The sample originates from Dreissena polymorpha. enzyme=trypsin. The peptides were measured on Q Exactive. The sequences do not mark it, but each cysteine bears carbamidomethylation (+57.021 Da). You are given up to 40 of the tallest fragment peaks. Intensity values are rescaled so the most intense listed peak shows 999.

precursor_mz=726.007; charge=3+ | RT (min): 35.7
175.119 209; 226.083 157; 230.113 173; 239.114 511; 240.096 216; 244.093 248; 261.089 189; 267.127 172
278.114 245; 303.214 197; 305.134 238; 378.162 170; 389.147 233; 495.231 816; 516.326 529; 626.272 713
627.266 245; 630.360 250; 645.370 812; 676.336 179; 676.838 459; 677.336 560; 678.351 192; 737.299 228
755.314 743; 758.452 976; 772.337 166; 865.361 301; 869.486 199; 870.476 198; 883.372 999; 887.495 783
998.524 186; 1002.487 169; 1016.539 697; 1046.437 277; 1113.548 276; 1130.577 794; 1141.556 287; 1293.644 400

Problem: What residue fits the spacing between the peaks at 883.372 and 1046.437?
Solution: A residue mass of 163.063, that of tyrosine (Y), matches the observed gap of 163.065.

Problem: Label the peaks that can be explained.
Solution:
m/z 303.214: y2
m/z 516.326: y4
m/z 645.370: y5
m/z 758.452: y6
m/z 887.495: y7
m/z 1016.539: y8
m/z 1130.577: y9
m/z 1293.644: y10
m/z 239.114: b2
m/z 495.231: b4
m/z 626.272: b5
m/z 755.314: b6
m/z 378.162: b6^2
m/z 883.372: b7
m/z 1046.437: b8
m/z 869.486: y7-H2O
m/z 870.476: y7-NH3
m/z 998.524: y8-H2O
m/z 1113.548: y9-NH3
m/z 737.299: b6-H2O
m/z 865.361: b7-H2O
m/z 226.083: int(NE-H2O)
m/z 230.113: int(TQ)
m/z 244.093: int(NE)
m/z 261.089: int(ME)
m/z 278.114: int(YN)
m/z 389.147: int(QME)

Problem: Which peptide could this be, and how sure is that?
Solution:
- HTQQMEQYNEELENVRK (confidence 99%)